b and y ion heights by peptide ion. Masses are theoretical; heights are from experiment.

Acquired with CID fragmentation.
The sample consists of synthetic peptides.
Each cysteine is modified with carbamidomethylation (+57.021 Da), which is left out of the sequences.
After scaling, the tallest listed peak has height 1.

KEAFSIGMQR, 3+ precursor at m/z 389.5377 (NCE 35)
mass=491.239, height=1.00 "y_4"
mass=246.123, height=0.53 "y_4++"
mass=367.198, height=0.32 "b_7++"
mass=563.282, height=0.32 "b_5"
mass=303.178, height=0.31 "y_2"
mass=496.747, height=0.29 "b_9++"
mass=676.366, height=0.27 "b_6"
mass=434.218, height=0.23 "y_3"
mass=338.687, height=0.22 "b_6++"
mass=282.145, height=0.16 "b_5++"
mass=217.613, height=0.06 "y_3++"
mass=432.718, height=0.05 "b_8++"
mass=175.119, height=0.04 "y_1"
mass=476.250, height=0.04 "b_4"
mass=346.181, height=0.03 "y_6++"
mass=733.388, height=0.03 "b_7"
mass=419.716, height=0.02 "y_7++"
mass=604.324, height=0.02 "y_5"
mass=329.182, height=0.01 "b_3"
mass=519.755, height=0.01 "y_9++"

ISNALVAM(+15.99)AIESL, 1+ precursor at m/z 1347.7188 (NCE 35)
mass=1129.592, height=1.00 "b_11"
mass=1000.550, height=0.99 "b_10"
mass=1216.624, height=0.93 "b_12"
mass=887.466, height=0.54 "b_9"
mass=750.370, height=0.26 "y_7"
mass=816.428, height=0.15 "b_8"
mass=679.333, height=0.08 "y_6"
mass=849.439, height=0.07 "y_8"
mass=532.298, height=0.06 "y_5"
mass=669.393, height=0.06 "b_7"
mass=962.523, height=0.06 "y_9"
mass=1147.603, height=0.06 "y_11"
mass=598.356, height=0.04 "b_6"
mass=1234.635, height=0.04 "y_12"
mass=461.261, height=0.02 "y_4"
mass=1033.560, height=0.02 "y_10"

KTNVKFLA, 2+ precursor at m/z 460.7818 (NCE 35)
mass=416.258, height=1.00 "b_7++"
mass=443.261, height=0.71 "b_4"
mass=792.461, height=0.63 "y_7"
mass=571.356, height=0.34 "b_5"
mass=691.414, height=0.25 "y_6"
mass=203.139, height=0.15 "y_2"
mass=478.302, height=0.14 "y_4"
mass=718.425, height=0.13 "b_6"
mass=350.207, height=0.11 "y_3"
mass=230.150, height=0.06 "b_2"
mass=346.211, height=0.06 "y_6++"
mass=577.371, height=0.06 "y_5"
mass=359.716, height=0.04 "b_6++"
mass=396.734, height=0.04 "y_7++"
mass=286.182, height=0.03 "b_5++"
mass=344.193, height=0.02 "b_3"
mass=831.509, height=0.02 "b_7"